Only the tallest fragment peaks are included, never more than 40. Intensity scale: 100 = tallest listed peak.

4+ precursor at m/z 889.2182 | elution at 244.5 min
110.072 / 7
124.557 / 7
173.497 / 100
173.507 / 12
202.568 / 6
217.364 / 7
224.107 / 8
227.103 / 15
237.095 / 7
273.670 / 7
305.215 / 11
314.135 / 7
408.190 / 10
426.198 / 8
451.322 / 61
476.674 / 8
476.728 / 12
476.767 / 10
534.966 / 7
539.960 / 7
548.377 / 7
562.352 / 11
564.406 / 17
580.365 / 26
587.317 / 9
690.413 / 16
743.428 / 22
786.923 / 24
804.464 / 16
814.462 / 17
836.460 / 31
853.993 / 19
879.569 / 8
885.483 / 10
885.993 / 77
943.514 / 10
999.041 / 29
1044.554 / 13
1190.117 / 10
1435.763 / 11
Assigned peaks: y_1 451.322; y_2 580.365; y_3 743.428; y_4 814.462; y_5 943.514; y_6 1044.554; b_13++ 786.923; b_14++ 836.460; b_15++ 885.993; b_17++ 999.041; y_2-H2O 562.352; b_21-H2O++ 1190.117; internal PE 227.103; internal PES 314.135; H immonium 110.072; intact tag 305.215
Peptide call: [TMTpro]-AALAGGTTM[Oxidation]IIDHVVPEPESSLTEAYEK[TMTpro] (probable, 90%)
Mods: a TMTpro tag on the N-terminus, oxidation on M9 and a TMTpro tag on K28 | Calculated monoisotopic mass: 3552.8519 Da | Precursor mass error: -2.3 ppm | Explained intensity: 53% | Bonds covered: 10 of 27 | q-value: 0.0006 | Source protein: Dihydropyrimidinase-related protein 3 (Dpysl3, Q62188) | Species: Mus musculus | Order taken from the database: A1-H13, P16-E17, P18-L22

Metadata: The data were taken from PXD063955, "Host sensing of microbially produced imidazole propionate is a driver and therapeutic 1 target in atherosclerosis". Sample organism: Mus musculus. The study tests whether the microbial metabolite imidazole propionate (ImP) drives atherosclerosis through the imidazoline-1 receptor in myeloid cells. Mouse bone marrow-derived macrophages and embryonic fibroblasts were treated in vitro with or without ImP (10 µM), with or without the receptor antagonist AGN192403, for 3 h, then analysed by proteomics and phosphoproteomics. Digestion: trypsin. These are HCD spectra acquired on Orbitrap Fusion.